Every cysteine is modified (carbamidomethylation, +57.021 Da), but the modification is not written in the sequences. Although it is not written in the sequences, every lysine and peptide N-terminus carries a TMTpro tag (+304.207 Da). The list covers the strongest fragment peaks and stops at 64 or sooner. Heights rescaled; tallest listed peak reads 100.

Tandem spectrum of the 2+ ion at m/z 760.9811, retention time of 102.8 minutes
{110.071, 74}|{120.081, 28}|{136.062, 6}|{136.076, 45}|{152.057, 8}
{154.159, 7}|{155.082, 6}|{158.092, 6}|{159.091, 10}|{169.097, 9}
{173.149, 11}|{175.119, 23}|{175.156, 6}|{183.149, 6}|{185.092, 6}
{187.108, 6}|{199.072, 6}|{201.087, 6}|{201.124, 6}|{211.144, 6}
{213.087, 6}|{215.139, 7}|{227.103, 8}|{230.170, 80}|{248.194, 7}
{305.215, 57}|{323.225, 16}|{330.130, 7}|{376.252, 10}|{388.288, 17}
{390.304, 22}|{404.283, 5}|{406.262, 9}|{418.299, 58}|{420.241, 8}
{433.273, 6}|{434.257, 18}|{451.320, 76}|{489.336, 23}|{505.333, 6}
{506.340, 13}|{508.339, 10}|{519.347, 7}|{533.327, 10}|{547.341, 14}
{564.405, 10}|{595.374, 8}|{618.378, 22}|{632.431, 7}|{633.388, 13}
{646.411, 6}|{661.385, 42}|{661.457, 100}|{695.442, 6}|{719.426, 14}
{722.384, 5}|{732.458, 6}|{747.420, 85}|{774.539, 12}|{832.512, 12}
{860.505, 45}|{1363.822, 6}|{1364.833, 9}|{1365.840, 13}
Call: LAEEIPLK
Reliability: near certain
Lower-ranked matches: none
Elemental formula: C58[13C]14H123N11[15N]4O19
Calculated mass: 1519.9471 Da
Precursor error: +0.4 ppm
Explained intensity: 45%
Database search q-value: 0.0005
Species: Homo sapiens
Order not fixed by the main ion series: none
Peak assignments: 661.457 [y3], 747.420 [b4], 451.320 [y1], 418.299 [b1], 305.215 [whole tag], 860.505 [b5], 489.336 [b2], 618.378 [b3], 390.304 [a1], 719.426 [a4], 774.539 [y4], 832.512 [a5], 564.405 [y2], 330.130 [int. AEE]

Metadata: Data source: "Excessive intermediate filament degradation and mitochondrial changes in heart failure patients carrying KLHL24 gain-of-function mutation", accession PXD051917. Origin (species): Homo sapiens. Cleaved with trypsin. The instrument in this experiment was Orbitrap Exploris 480; ions were fragmented by HCD.